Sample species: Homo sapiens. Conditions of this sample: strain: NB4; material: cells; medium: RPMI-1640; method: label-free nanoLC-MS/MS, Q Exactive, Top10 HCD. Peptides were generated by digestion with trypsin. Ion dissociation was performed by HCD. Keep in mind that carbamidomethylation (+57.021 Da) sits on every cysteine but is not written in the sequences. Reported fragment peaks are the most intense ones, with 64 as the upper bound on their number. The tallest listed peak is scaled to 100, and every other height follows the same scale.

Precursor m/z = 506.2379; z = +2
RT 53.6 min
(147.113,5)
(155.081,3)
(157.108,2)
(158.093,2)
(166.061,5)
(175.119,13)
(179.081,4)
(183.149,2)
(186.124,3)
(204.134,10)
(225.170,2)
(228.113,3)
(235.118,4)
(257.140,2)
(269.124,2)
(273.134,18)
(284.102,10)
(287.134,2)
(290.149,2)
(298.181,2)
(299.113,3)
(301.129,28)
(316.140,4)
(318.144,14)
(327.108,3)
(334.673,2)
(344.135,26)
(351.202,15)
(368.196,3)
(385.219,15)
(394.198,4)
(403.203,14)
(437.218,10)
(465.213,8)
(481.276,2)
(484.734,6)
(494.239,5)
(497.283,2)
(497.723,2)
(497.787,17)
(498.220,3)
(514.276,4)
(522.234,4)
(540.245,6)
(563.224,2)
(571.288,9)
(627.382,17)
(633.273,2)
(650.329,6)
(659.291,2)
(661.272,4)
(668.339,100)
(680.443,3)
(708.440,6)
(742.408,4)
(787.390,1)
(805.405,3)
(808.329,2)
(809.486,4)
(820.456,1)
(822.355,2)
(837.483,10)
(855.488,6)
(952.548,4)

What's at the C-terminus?
Lysine, symbol K.

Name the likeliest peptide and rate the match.
(carb)-YHPGYFGK (confident)

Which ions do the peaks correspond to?
ion	m/z
y1	147.113
y2	204.134
y3	351.202
y5	571.288
y6	668.339
y6++	334.673
y7	805.405
y7++	403.203
b2	344.135
b5	661.272
y2-H2O	186.124
a1	179.081
a2	316.140
a5	633.273
precursor-NH3++	497.723
int PG	155.081
int HP	235.118
int PGY	318.144
int PGYF	465.213
int PGYFG	522.234